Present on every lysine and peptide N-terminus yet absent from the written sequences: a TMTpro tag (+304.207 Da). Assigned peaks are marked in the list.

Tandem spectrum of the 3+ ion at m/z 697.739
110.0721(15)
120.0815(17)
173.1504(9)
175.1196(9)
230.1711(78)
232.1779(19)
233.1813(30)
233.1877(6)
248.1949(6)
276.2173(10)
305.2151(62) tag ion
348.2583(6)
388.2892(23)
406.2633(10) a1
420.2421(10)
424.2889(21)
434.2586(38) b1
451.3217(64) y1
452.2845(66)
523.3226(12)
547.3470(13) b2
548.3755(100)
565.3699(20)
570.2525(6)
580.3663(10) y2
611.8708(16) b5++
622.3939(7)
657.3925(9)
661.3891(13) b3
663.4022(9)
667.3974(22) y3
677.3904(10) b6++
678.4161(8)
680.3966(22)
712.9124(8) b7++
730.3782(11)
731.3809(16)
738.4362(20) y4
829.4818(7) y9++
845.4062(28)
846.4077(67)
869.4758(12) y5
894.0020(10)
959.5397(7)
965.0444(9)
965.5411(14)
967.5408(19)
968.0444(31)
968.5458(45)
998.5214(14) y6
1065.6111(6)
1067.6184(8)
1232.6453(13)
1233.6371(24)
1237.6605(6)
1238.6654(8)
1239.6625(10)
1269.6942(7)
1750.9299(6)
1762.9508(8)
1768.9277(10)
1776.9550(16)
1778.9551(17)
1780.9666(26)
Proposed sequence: ELNKEMASEK
Assignment confidence: 99%
PTMs: only the fixed ones
Formula: C72[13C]21H158N16[15N]6O28S
Matched intensity: 25%
Bonds covered: 9 of 9
Protein: Ribosome-binding protein 1 (Rrbp1, Q99PL5)
Residues: 928-937
Residues the ladder does not order: none

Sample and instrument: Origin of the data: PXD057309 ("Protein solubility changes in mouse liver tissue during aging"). The sample comes from Mus musculus. Sample conditions: run type: fraction series; material: liver; fraction: 40. The peptides result from digestion with trypsin. Note that the data were acquired on Orbitrap Exploris 480 with HCD fragmentation.